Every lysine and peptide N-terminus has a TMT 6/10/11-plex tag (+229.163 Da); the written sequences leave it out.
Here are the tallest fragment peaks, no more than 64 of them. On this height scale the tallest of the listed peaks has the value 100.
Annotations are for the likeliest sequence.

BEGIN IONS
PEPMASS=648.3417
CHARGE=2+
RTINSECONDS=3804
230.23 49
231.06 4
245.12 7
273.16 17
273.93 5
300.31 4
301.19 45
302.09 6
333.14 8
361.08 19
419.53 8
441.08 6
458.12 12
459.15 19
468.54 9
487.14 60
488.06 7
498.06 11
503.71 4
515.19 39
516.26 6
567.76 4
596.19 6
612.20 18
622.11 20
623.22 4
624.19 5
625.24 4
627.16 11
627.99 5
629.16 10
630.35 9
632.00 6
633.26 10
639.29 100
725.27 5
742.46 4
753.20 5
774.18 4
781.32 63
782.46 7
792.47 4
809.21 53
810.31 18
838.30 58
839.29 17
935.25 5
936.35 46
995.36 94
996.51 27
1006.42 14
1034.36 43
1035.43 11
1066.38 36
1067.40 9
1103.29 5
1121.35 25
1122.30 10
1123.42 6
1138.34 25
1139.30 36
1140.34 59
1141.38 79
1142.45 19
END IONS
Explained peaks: y3 +VSR (361.08) | y4 +P (458.12) | y5 +G (515.19) | y7 +YM (809.21) | y8 +W (995.36) | b1 +A (301.19) | b2 +W (487.14) | b4 +YM (781.32) | b5 +G (838.30) | b6 +P (935.25) | b7 +V (1034.36) | b8 +S (1121.35) | y4-NH3 (441.08) | y6-NH3 (629.16) | a1 (273.16) | a2 (459.15) | a3 (622.11) | a4 (753.20) | a7 (1006.42) | y8 2+ or y5-NH3 (498.06) | parent-H2O 2+ (639.29) | b2 isotope (488.06) | y5 isotope (516.26) | b4 isotope (782.46) | y7 isotope (810.31) | b5 isotope (839.29) | y8 isotope (996.51) | b7 isotope (1035.43) | b8 isotope (1122.30)
Likeliest peptide: AWYMGPVSR
Confidence: 99%
PTMs: only the fixed ones
Elemental formula: C57[13C]4H91N14[15N]O14S
Calculated monoisotopic mass: 1294.6695 Da
Matched intensity: 61%
From protein: Crk-like protein (CRKL, P46109)
Species: Homo sapiens
Neutral mass: 1294.669 Da
Cleavage: one end was not made by the enzyme

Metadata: The sample is from Homo sapiens. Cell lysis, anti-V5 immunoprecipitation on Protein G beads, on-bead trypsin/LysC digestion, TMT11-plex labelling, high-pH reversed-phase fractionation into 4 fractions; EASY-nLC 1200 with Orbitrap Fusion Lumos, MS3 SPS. Sample conditions: strain: WM3918; material: melanoma cells; genotype: CRKL overexpression; extract: anti-V5 immunoprecipitation; multiplexed groups: V5-tagged CRKL bait (6 replicates) and untagged CRKL control (5 replicates). The proteins had been digested by trypsin. Mass spectrometer Orbitrap Fusion Lumos, fragmentation CID. Expect fragment mass errors of up to 0.5 m/z.